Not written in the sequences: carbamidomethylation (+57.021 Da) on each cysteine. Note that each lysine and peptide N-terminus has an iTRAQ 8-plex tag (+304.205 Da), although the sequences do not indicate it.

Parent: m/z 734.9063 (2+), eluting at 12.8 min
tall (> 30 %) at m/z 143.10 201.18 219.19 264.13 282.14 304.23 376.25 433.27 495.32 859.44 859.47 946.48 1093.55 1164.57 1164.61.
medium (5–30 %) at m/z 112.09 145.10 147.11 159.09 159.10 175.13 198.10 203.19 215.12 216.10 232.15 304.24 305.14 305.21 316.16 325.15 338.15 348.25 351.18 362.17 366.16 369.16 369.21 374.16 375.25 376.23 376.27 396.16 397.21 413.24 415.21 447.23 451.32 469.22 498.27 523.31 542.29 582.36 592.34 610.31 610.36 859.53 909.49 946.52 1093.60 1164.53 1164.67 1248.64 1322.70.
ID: AFSPTTINTGR - 0.99
Mods: only the fixed ones | Chemical formula: C57[13C]7H105N18[15N]O20 | Matched intensity: 29% | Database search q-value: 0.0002 | Order not fixed by the main ion series: P4-T6, N8-R11
Fragment matches:
* 376.25 = b1
* 946.48 = y9
* 859.47 = y8
* 1093.55 = y10
* 495.32 = a2
* 215.12 = y2-NH3
* 316.16 = y3-NH3
* 348.25 = a1
* 447.23 = y4
* 523.31 = b2
* 305.21 = intact tag
* 592.34 = b3-H2O
* 582.36 = a3
* 610.36 = b3
* 909.49 = b6
* 542.29 = y5-H2O

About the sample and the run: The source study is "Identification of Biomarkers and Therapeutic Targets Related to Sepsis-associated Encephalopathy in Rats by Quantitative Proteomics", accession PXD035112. Source species: Rattus norvegicus. Recorded for this sample: strain: Sprague-Dawley; material: whole brain tissue; time: 24 h after surgery; mixed groups: cecal ligation and puncture sepsis and sham surgery. Cleaved with trypsin. The peptides were measured on TripleTOF 5600.